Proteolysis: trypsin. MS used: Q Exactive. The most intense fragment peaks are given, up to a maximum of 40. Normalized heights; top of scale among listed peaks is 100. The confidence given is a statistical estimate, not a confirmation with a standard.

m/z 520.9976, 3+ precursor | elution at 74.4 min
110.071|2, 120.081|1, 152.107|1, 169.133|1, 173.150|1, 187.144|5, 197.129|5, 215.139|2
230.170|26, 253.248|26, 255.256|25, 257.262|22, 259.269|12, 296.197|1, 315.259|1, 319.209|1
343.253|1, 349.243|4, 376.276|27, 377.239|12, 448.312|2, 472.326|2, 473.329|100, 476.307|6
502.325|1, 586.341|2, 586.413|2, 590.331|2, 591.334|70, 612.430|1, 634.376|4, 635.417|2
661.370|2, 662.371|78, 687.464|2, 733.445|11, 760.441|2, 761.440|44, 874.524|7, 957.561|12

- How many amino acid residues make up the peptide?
  Residue count: 10.

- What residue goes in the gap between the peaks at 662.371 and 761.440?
  Gap of 99.069 observed, consistent with residue mass 99.068 for valine (V).

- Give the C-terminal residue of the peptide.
  Lysine, i.e. K.

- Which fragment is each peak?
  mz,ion
376.276,y1
473.329,y2
586.413,y3
687.464,y4
377.239,b1
476.307,b2
591.334,b3
662.371,b4
761.440,b5
874.524,b6
957.561,b7-18
349.243,a1
448.312,a2
634.376,a4
733.445,a5
187.144,LT-28 internal
197.129,LT-18 internal
215.139,LT internal
120.081,F immonium
230.170,intact tag

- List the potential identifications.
  [+229.1629]-FVDAVLTIPK[+229.1629]
Estimated probability: 99%

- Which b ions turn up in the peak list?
  b1, b2, b3, b4, b5 and b6.

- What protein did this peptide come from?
  Probable UDP-arabinopyranose mutase 1 (UPTG, O04300, Pisum sativum), residues 192 to 201.

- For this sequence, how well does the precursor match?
  Against the calculated m/z of 520.9970, the error is +1.1 ppm.